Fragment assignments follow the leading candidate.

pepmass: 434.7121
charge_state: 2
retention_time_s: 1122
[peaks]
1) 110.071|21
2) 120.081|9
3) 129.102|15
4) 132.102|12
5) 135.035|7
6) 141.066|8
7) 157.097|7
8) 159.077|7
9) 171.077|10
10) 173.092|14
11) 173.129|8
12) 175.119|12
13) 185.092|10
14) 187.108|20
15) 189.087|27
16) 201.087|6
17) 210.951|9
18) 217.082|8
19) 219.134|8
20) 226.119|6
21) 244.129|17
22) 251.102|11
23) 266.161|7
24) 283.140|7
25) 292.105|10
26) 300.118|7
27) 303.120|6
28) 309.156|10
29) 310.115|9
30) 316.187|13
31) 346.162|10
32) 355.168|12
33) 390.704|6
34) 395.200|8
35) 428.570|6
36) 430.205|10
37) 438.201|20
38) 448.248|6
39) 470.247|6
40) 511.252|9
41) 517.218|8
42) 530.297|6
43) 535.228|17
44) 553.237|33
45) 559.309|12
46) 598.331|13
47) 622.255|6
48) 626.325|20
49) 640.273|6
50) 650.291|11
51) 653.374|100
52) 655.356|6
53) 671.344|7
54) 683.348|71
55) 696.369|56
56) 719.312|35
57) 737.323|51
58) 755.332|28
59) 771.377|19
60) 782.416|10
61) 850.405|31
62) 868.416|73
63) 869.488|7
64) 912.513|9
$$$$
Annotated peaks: immonium H 110.071, y1 132.102, y2 219.134, b3-H2O 292.105, internal DPS 300.118, b3 310.115, y3 316.187, b5-H2O 535.228, b5 553.237, y5 559.309, b6 650.291, y6 696.369, b7-H2O 719.312, b7 737.323, precursor 868.416
Peptide: GDHKDPSL
Reliability: secure
Competing matches: none in contention
PTMs: none
Elemental formula: C36H57N11O14
Precursor error: +1.2 ppm
Explained intensity: 35%
Backbone bonds with an ion: 5 of 7
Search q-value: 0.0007
Protein: A-kinase anchor protein 12 (AKAP12, Q02952)
Position in protein: 213-220
Taxon: Homo sapiens
Observed mass: 867.410 Da
Residues whose order the peaks leave open: G1-D2, K4-D5
Apparently also in the isolation window: SEGRPVGPA (2+, m/z 435.23): y2 187.108, b2 217.082, y3 244.129, b4 430.205, b6 626.325, y7 653.374, b7 683.348, y8 782.416

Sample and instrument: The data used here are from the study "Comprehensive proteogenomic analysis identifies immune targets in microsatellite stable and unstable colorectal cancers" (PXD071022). Sample organism: Homo sapiens. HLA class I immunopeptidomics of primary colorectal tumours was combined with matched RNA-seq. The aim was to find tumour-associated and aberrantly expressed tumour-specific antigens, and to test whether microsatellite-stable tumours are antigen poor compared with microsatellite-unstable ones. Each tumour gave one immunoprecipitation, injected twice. Recorded for this sample: material: primary tumor tissue (colon); clinical group: colorectal adenocarcinoma; extract: HLA class I peptides (W6/32 immunoprecipitation). Take into account that no protease digestion was applied to these peptides. Instrument: Orbitrap Ascend.